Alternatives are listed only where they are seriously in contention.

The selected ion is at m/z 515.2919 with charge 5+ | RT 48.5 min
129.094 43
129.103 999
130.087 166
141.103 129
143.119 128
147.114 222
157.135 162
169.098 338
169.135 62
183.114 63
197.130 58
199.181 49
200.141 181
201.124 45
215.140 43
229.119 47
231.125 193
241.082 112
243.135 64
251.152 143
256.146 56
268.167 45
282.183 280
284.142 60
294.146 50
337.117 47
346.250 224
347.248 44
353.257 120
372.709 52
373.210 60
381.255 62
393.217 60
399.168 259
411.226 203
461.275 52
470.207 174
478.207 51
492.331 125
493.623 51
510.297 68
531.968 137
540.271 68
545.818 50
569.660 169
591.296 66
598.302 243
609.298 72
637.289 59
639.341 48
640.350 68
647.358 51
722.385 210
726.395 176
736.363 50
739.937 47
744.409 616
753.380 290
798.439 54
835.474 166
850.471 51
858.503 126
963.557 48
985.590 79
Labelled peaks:
ion	m/z
y1-H2O	129.103
y1-NH3	130.087
y1	147.114
a2	169.135
b2	197.130
b3	268.167
int. PAI	282.183
y3	346.250
a4	353.257
y6++	372.709
b4	381.255
int. PWD	399.168
int. PAIE	411.226
y4	461.275
int. PWDA	470.207
int. KHLL	492.331
y12+++	493.623
b5	510.297
y13+++	531.968
int. PAIEE	540.271
y14+++	569.660
int. PWDAK	598.302
b6	639.341
y5	647.358
y6-H2O	726.395
b7-NH3	736.363
y12++	739.937
y6	744.409
b7	753.380
b17++	963.557
y8	985.590
Hits:
#1 VPAIEENLLDDKHLLKPWDAKK - 99%
PTMs: none
Monoisotopic mass: 2571.4061 Da
Taxon: Homo sapiens
Neutral mass: 2571.423 Da
Stretches of unproven order: V1-P2, D11-L14, L15-K16, A20-K21

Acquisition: This one is from Homo sapiens. Protein digestion was performed with trypsin. Method used for fragmentation: HCD.